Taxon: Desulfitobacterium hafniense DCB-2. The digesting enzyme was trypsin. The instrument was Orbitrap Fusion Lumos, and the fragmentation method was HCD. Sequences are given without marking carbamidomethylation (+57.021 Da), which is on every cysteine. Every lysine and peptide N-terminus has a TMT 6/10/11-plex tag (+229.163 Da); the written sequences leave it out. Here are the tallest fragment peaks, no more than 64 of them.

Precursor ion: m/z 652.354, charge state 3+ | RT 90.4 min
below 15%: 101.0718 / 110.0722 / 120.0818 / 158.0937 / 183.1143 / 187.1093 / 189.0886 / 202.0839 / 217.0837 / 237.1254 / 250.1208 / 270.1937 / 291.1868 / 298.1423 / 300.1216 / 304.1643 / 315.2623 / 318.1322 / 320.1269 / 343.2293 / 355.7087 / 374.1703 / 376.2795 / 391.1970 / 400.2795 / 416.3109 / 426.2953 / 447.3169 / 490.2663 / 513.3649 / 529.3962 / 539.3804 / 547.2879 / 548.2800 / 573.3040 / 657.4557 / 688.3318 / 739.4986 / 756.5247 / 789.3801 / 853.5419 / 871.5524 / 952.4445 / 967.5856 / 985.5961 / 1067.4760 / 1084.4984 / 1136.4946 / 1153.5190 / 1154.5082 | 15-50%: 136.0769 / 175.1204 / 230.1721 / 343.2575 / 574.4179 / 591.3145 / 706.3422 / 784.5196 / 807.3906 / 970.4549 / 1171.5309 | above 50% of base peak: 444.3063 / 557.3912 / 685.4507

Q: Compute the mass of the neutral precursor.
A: That works out to 1954.040 Da: (m/z − 1.00728) × 3.

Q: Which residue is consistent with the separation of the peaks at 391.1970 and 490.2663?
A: The gap is 99.0693, which matches valine (V), residue mass 99.0684.

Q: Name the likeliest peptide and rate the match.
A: ITLQVSNYTDTVSER
Probability correct: 0.99

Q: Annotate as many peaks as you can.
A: {"y1": 175.12, "y2": 304.16, "y3": 391.20, "y4": 490.27, "y5": 591.31, "y6": 706.34, "y7": 807.39, "y8": 970.45, "y9": 1084.50, "y10": 1171.53, "b1": 343.26, "b2": 444.31, "b3": 557.39, "b4": 685.45, "b5": 784.52, "b6": 871.55, "b7": 985.60, "y1-NH3": 158.09, "y3-NH3": 374.17, "y4-NH3++": 237.13, "y5-H2O": 573.30, "y6-H2O": 688.33, "y7-H2O": 789.38, "y8-H2O": 952.44, "y9-NH3": 1067.48, "y10-H2O": 1153.52, "y10-NH3": 1154.51, "b2-H2O": 426.30, "b3-H2O": 539.38, "b6-H2O": 853.54, "b7-H2O": 967.59, "a1": 315.26, "a2": 416.31, "a3": 529.40, "a4": 657.46, "a5": 756.52, "VS internal": 187.11, "TD-CO internal": 189.09, "SN internal": 202.08, "TD internal": 217.08, "TDT-H2O internal": 300.12, "TDT internal": 318.13, "imm. Q": 101.07, "imm. Y": 136.08, "whole tag": 230.17}